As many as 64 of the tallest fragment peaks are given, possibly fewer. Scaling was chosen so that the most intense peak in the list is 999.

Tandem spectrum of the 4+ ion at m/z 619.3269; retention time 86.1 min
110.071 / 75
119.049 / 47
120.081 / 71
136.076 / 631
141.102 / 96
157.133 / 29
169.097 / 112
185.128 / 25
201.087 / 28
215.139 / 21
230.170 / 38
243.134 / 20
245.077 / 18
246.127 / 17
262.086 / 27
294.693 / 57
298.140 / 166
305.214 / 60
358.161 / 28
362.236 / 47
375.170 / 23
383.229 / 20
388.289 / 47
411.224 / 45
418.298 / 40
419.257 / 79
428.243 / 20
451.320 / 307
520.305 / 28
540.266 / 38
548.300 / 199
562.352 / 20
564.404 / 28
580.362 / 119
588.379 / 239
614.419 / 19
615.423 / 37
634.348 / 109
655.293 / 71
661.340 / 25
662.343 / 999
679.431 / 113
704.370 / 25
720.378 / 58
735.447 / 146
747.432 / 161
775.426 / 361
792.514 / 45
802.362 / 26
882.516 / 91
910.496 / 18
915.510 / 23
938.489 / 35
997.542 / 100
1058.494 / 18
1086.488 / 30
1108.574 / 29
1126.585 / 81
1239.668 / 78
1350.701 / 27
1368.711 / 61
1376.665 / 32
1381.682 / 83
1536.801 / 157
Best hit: [+304.2071]-GGENIYPAELEDFFHK[+304.2071] (near certain, 99%)
Modified residues: a TMTpro tag on the N-terminus and a TMTpro tag on K16
Chemical formula: C102[13C]14H170N22[15N]4O33
Calculated monoisotopic mass: 2473.2775 Da
Mass error: +0.4 ppm
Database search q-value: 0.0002
Ions assigned: 451.320 [y1], 588.379 [y2], 294.693 [y2++], 735.447 [y3], 882.516 [y4], 997.542 [y5], 1126.585 [y6], 1239.668 [y7], 1368.711 [y8], 720.378 [y9++], 1536.801 [y10], 362.236 [b1], 419.257 [b2], 548.300 [b3], 662.343 [b4], 775.426 [b5], 938.489 [b6], 1108.574 [y6-H2O], 1350.701 [y8-H2O], 520.305 [a3], 634.348 [a4], 747.432 [a5], 910.496 [a6], 141.102 [int PA-CO], 169.097 [int PA], 201.087 [int AE], 215.139 [int EL-CO], 243.134 [int EL], 245.077 [int ED], 298.140 [int PAE], 358.161 [int LED], 411.224 [int PAEL], 540.266 [int PAELE], 655.293 [int PAELED], 110.071 [imm(H)], 120.081 [imm(F)], 136.076 [imm(Y)], 305.214 [intact tag]

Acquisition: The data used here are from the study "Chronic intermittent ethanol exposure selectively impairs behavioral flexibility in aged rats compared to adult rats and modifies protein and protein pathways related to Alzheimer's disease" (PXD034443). The sample was sourced from Rattus norvegicus. Experimental condition: material: hippocampus; time: young adult (8 weeks old at start); tmt mix: ethanol gavage and water gavage rats; fraction: 24. Protein digestion was performed with trypsin. Acquired on Q Exactive HF.